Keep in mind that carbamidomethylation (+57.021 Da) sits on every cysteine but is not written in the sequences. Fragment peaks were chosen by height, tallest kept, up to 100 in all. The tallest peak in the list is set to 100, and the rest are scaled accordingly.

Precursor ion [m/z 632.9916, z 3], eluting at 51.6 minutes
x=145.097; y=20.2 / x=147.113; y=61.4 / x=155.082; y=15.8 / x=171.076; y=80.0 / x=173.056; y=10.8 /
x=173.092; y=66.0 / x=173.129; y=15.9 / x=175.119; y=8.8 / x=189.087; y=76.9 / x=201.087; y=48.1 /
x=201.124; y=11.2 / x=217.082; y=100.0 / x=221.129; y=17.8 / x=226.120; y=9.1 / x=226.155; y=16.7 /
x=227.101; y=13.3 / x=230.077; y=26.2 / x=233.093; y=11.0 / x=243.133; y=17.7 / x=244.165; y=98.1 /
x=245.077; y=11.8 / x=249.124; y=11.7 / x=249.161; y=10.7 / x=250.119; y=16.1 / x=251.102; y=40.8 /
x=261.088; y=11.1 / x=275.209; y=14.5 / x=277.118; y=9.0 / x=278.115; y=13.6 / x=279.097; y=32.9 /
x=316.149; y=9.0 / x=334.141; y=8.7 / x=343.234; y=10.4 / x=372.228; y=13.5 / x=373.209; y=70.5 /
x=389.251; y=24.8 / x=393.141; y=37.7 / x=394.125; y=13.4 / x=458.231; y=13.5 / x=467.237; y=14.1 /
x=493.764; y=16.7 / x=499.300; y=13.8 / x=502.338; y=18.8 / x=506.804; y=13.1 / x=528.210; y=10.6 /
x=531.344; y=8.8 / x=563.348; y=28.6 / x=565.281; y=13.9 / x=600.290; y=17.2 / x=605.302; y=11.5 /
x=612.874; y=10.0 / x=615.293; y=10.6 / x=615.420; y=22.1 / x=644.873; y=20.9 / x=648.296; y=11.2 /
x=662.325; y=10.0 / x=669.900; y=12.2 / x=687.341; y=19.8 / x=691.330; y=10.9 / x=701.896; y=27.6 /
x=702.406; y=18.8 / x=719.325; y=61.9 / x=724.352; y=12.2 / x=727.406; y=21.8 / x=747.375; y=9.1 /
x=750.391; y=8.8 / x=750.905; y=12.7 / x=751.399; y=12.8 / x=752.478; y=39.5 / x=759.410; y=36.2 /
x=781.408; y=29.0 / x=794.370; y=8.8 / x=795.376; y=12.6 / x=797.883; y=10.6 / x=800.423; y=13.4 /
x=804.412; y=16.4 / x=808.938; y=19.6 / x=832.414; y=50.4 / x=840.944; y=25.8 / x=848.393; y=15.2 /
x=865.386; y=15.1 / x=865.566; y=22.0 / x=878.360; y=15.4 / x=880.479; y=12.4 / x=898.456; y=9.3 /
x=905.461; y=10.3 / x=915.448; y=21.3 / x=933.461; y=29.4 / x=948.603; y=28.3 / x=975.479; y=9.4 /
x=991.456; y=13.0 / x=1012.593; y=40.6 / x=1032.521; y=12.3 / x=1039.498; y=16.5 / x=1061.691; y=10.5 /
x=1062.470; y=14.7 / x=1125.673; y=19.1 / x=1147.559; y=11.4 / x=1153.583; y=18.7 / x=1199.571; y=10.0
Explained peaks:
147.113: y1 +K
275.209: y2 +K
389.251: y3 +N
502.338: y4 +I
615.420: y5 +L
752.478: y6 +H
865.566: y7 +I
1012.593: y8 +M(+15.99)
506.804: y8(2+)
1125.673: y9 +I
563.348: y9(2+)
644.873: y10(2+) +Y
701.896: y11(2+) +N
759.410: y12(2+) +D
840.944: y13(2+) +Y
898.456: y14(2+) +D
217.082: b2 +TD
372.228: y3-17
948.603: y8-64
531.344: y9-64(2+)
612.874: y10-64(2+)
669.900: y11-64(2+)
750.905: y12-17(2+)
808.938: y13-64(2+)
189.087: a2
393.141: int(YDN)
394.125: int(DYD)
Peptide: TDYDNYIM(+15.99)IHLINKK
Confidence: 0.99
Chemical formula: C85H133N21O26S
Mass error: +4.1 ppm
Matched intensity: 34%
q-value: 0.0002
Stretches of unproven order: none

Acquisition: Taxon: Mus musculus. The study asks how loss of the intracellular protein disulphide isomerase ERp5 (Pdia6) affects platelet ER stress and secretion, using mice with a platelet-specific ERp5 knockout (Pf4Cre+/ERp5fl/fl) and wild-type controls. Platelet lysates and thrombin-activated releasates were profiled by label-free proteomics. Recorded for this sample: genotype: wild type; material: platelet releasate; treatment: thrombin 0.5 U/ml; time: 5 min; sex: male. Digest: trypsin. The peptide ions were fragmented by HCD; the mass spectrometer was Q Exactive HF.